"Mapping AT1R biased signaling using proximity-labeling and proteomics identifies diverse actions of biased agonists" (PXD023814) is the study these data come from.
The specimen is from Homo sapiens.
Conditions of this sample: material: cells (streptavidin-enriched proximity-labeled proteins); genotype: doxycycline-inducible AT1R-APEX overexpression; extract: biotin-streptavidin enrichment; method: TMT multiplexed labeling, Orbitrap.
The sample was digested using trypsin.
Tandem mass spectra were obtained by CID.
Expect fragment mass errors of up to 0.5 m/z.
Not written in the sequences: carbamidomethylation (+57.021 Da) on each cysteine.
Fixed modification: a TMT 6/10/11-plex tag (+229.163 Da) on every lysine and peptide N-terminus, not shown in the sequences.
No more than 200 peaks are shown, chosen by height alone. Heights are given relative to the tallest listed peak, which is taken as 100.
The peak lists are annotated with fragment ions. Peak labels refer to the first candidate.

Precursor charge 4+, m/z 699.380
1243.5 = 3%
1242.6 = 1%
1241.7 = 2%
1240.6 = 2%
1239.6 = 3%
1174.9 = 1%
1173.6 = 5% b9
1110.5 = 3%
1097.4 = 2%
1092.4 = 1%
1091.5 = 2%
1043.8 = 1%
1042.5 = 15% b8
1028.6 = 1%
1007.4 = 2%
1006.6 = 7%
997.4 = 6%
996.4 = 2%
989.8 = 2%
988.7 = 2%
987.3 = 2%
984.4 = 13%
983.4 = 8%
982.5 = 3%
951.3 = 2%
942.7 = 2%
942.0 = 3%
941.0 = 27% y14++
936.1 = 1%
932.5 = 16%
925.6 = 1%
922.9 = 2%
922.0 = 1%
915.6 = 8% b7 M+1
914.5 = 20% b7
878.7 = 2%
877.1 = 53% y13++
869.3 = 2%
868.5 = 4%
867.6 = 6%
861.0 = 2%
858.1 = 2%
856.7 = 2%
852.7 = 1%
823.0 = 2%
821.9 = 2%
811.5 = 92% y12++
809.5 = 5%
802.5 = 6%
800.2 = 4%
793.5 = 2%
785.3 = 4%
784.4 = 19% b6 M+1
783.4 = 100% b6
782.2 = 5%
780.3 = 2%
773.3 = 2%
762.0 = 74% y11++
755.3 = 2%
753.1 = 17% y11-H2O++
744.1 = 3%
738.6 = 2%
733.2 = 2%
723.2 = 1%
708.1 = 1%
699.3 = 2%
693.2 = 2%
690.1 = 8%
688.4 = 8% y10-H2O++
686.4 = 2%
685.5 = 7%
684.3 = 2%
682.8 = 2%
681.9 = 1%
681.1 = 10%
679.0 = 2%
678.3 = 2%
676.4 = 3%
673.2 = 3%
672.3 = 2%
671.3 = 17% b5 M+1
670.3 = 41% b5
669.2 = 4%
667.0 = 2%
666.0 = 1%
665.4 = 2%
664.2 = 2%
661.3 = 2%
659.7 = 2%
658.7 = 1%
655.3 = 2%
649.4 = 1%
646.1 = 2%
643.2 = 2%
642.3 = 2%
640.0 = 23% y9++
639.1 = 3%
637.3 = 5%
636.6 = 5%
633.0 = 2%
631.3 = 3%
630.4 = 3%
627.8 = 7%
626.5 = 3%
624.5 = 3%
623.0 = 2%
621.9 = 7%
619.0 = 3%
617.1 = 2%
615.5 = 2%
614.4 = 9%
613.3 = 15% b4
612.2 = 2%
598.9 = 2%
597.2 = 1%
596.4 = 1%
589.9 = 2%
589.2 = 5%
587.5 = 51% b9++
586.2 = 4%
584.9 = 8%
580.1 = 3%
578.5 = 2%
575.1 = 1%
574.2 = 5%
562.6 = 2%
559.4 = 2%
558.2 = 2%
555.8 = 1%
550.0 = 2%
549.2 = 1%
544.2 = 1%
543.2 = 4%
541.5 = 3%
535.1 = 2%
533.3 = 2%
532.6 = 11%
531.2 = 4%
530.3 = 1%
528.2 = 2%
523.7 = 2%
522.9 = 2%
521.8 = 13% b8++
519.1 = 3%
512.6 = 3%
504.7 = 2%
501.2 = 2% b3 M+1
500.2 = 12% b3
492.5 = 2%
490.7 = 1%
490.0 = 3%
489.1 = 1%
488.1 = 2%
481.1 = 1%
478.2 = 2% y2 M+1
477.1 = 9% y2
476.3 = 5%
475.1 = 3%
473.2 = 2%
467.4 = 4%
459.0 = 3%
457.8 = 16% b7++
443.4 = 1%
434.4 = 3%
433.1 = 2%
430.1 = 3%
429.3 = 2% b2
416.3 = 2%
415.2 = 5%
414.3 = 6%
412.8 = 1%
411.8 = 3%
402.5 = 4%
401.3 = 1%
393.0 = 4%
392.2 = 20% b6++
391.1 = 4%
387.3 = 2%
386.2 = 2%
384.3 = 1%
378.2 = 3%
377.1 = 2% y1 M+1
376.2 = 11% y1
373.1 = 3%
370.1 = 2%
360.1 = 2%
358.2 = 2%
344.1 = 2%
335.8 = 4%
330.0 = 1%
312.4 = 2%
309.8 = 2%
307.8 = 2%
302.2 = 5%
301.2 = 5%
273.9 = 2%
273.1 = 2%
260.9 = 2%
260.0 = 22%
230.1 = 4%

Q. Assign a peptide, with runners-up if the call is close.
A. QAALGIMQMVEDTLIEHAHTK
Confidence: firm, 99%

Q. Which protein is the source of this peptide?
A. Insulin-degrading enzyme (IDE, P14735), residues 736 to 756.

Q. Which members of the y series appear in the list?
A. y1, y2, y9, y11, y12, y13 and y14.

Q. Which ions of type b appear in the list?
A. b2, b3, b4, b5, b6, b7, b8 and b9.